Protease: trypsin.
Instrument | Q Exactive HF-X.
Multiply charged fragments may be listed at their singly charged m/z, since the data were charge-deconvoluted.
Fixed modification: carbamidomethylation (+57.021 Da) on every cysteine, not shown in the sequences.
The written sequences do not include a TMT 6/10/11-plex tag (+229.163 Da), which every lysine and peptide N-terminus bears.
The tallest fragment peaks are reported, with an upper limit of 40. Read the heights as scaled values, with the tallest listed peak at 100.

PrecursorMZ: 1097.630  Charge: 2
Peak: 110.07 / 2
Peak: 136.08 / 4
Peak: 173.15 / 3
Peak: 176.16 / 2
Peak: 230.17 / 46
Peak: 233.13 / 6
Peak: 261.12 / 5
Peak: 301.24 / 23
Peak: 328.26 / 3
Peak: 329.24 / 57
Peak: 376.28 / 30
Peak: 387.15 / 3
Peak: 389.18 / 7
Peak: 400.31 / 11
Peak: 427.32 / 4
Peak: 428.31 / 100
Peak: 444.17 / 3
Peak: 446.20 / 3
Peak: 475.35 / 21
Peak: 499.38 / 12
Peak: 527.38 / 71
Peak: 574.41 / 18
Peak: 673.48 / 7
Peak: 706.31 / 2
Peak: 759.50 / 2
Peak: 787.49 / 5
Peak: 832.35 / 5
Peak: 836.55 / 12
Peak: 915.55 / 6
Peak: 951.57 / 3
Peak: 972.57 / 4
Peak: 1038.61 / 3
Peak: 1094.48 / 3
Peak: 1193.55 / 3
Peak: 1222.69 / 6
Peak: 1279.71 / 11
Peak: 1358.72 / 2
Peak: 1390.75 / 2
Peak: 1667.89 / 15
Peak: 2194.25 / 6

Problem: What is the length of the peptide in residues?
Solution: It contains 16 residues.

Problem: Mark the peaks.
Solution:
376.28 y1
475.35 y2
574.41 y3
673.48 y4
836.55 y5
951.57 y6
1038.61 y7
1222.69 y9
1279.71 y10
1667.89 y13
329.24 b1
428.31 b2
527.38 b3
787.49 b5
915.55 b6
972.57 b7
1358.72 b11
1390.75 y11-NH3
301.24 a1
400.31 a2
499.38 a3
759.50 a5
2194.25 precursor
233.13 internal PY-CO
261.12 internal PY
387.15 internal PSSD
389.18 internal PYQ
446.20 internal PYQG
136.08 Y immonium
230.17 tag ion

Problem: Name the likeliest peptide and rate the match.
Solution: VVVPYQGPSSDYVVVK 99%

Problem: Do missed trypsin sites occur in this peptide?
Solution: Count: 0.

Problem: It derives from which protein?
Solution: Sortilin-related receptor (SORL1, Q92673), residues 1911 to 1926.